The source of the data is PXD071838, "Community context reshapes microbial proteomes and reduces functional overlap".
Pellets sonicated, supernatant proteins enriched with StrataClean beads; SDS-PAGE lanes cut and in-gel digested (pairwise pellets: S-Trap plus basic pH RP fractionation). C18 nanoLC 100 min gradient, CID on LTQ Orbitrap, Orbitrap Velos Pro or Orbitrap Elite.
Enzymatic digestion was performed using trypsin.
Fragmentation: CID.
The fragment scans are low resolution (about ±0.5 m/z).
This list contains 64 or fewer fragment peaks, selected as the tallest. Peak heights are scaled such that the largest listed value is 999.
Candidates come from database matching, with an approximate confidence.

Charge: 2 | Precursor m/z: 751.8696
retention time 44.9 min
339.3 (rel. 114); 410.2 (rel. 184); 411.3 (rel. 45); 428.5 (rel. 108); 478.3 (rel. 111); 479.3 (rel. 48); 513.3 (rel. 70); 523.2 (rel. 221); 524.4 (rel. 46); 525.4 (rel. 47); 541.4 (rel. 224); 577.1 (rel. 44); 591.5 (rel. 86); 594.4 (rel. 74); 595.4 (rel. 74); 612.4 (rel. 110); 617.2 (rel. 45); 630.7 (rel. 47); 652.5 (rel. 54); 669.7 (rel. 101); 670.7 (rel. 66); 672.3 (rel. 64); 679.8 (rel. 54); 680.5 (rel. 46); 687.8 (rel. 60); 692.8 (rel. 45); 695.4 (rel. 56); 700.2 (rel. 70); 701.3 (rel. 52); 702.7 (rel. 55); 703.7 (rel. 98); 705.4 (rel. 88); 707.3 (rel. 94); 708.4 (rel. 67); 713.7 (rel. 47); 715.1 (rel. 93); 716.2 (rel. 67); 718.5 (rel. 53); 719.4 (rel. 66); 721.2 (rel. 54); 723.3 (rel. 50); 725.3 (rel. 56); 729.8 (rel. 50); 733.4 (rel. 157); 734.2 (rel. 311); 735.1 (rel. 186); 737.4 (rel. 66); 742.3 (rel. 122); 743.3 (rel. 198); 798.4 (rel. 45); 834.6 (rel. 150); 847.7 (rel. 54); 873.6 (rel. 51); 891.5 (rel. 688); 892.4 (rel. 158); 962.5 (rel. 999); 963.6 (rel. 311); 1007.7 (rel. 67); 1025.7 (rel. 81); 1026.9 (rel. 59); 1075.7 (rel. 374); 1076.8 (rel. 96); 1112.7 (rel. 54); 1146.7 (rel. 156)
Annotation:
478.3	y4
591.5	y5
705.4	y6
834.6	y7
891.5	y8
962.5	y9
1075.7	y10
1146.7	y11
428.5	b4
541.4	b5
612.4	b6
798.4	b8
1025.7	b10
1112.7	b11
339.3	b3-H2O
410.2	b4-H2O
523.2	b5-H2O
594.4	b6-H2O
652.5	b7-NH3
513.3	a5
479.3	y4 isotope
892.4	y8 isotope
963.6	y9 isotope
1026.9	b10 isotope
1076.8	y10 isotope
Best hit: ENLAIAGENISDEK
Est. probability: 99%
Elemental formula: C62H103N17O26
Calculated monoisotopic mass: 1501.7260 Da
Precursor mass error: -0.9 ppm
Explained intensity: 61%
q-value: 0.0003
Protein: ABC-type transport system involved in cytochrome bd biosynthesis, ATPase and permease components (SAMN02745229_03159, A0A1M6BIA0)
Position in protein: 465-478
Taxon: Butyrivibrio fibrisolvens